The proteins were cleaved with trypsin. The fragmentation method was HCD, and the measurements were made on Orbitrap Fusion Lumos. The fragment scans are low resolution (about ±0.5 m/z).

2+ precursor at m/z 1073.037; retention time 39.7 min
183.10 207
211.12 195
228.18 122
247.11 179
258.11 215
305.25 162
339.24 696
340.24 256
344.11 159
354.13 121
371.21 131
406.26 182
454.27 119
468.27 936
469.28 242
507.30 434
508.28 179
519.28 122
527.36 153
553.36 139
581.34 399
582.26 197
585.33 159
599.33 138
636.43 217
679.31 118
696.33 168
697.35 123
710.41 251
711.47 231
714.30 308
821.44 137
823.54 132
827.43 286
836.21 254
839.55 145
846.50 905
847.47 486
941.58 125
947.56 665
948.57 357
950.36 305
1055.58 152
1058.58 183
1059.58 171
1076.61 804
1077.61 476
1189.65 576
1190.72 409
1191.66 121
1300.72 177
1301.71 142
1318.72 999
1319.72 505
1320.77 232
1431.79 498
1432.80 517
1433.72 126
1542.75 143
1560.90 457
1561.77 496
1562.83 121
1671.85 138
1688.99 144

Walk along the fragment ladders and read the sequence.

The precursor is at m/z 1073.037, its charge is 2+, and its neutral mass is 2144.059 Da.

We read the y series from the C-terminus, starting from water plus a proton (19.018):
y 305.25: +286.23 = a stretch of undetermined residues
y 406.26: +101.01 = T
y 507.30: +101.04 = T
y 636.43: +129.13 = E
y 846.50: +210.07 = a gap that may be L/I + P (this step gives no order)
y 947.56: +101.06 = T
y 1076.61: +129.05 = E
y 1189.65: +113.04 = L/I
y 1318.72: +129.07 = E
y 1431.79: +113.07 = L/I
y 1560.90: +129.11 = E
y 1688.99: +128.09 = K/Q
Spacing between the final y ion and MH+: 456.08 = a stretch of undetermined residues

b ladder, read from the N-terminal end, beginning with a proton (1.007):
b2 247.11: +246.10 = a gap that may be D + M, or F + V, or M(+15.99) + V (this step gives no order)
b3 344.11: +97.00 = P
b5 585.33: +241.22 = a gap that may be K/Q + L/I (this step gives no order)
b6 714.30: +128.97 = E
b7 827.43: +113.13 = L/I

Across the two ladders, b 344.11 to the complement of y 1688.99: 112.97 = L/I

These singly charged ions give only part of the sequence: [246.10]PL(K/Q)ELELET[210.07]ETT[286.23]. Any L could be I.

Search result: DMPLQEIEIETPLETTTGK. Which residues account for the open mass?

The gap of 246.10 is DM, calculated 246.067.
The gap of 210.07 is PL, calculated 210.137.
The gap of 286.23 is TGK, calculated 286.164.
The peptide's calculated mass is 2144.056 Da.

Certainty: 0.99
Matched peaks: 1318.72: y(12) | 846.50: y(8) | 1076.61: y(10) | 947.56: y(9) | 1189.65: y(11) | 1432.80: y(13) isotope | 1319.72: y(12) isotope | 1431.79: y(13) | 1561.77: y(14) isotope | 847.47: y(8) isotope | 1077.61: y(10) isotope | 1560.90: y(14) | 507.30: y(5) | 1190.72: y(11) isotope | 948.57: y(9) isotope | 714.30: b(6) | 950.36: y(17)++ | 827.43: b(7) | 636.43: y(6) | 1058.58: y(10)-H2O | 406.26: y(4) | 247.11: b(2) | 508.28: y(5) isotope | 1300.72: y(12)-H2O | 696.33: b(6)-H2O | 305.25: y(3) | 585.33: b(5) | 344.11: b(3) | 1688.99: y(15) | 1542.75: y(14)-H2O | 1671.85: y(15)-NH3